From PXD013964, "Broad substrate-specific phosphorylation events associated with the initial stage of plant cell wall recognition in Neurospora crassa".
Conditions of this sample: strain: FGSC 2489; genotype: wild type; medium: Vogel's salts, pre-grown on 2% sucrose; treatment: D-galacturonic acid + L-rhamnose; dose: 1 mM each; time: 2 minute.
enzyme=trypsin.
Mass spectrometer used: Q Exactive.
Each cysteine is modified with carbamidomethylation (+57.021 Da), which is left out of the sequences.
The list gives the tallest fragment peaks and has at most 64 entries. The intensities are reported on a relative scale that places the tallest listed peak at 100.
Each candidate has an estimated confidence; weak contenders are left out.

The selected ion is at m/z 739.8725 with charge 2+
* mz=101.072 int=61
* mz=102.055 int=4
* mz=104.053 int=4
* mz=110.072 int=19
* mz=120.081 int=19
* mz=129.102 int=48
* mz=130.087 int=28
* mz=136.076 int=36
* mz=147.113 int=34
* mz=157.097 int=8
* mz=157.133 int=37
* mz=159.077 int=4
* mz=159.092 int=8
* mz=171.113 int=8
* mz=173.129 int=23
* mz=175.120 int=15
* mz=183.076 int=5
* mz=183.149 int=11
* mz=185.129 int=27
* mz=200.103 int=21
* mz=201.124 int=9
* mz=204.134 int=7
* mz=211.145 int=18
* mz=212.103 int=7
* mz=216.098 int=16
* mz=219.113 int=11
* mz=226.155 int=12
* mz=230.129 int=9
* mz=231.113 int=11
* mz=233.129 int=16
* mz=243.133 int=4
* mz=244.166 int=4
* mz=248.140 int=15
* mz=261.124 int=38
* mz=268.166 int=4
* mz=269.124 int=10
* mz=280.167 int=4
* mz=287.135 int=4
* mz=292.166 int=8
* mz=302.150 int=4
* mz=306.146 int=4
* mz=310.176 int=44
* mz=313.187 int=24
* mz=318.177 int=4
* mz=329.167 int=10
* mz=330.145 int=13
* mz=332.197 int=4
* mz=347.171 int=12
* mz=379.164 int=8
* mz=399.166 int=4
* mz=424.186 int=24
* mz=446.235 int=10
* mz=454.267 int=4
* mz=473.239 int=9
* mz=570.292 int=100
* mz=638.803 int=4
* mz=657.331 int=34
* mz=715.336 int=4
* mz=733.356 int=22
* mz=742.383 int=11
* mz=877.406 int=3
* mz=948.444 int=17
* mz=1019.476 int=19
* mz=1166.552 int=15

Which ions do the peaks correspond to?
101.072  immonium Q
120.081  immonium F
129.102  y1-H2O+
130.087  y1-NH3+
136.076  immonium Y
147.113  y1+
157.133  a2+
159.077  int AS
185.129  b2+
200.103  int AQ
216.098  int SQ
219.113  int FA
233.129  int YP-CO
261.124  int YP
269.124  int ASQ-H2O
287.135  int ASQ
292.166  y2-H2O+
306.146  int FAS
310.176  y2+
313.187  b3+
347.171  int AQF
379.164  int SQY
424.186  int YPY
473.239  y3+
570.292  y4+
638.803  y10-H2O++
733.356  y5+
948.444  y7+
1019.476  y8+
1166.552  y9+

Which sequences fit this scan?
LAQFASQYPYYK
P(correct): 0.99

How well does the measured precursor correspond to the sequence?
Expected m/z 739.8694; deviation +4.2 ppm.